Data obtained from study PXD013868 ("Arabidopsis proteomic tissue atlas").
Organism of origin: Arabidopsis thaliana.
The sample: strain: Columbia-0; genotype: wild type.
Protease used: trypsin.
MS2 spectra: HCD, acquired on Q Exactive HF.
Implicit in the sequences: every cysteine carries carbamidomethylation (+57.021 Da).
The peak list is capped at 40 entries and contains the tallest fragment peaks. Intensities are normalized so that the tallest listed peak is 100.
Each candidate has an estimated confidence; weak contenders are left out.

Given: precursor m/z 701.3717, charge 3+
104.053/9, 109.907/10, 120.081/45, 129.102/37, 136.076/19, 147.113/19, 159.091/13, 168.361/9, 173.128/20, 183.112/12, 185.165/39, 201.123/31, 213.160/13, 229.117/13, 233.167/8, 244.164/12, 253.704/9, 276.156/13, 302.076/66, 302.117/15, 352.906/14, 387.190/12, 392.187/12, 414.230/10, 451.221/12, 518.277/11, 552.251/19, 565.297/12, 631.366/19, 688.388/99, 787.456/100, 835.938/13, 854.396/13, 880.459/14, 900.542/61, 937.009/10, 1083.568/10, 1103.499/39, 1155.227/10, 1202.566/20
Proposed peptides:
#1 LDGKW[+15.9949]VADSDVIVGLLEEK (0.70)
Observed mass: 2101.093 Da
Assigned peaks: 129.102 -> y1-H2O, 147.113 -> y1, 159.091 -> W immonium, 185.165 -> VI-CO internal, 201.123 -> a2, 213.160 -> VI internal, 229.117 -> b2, 276.156 -> y2, 387.190 -> y3-H2O, 414.230 -> b4, 451.221 -> b8++, 518.277 -> y4, 552.251 -> b10++, 631.366 -> y5, 688.388 -> y6, 787.456 -> y7, 835.938 -> y15-H2O++, 900.542 -> y8, 1103.499 -> b10, 1202.566 -> b11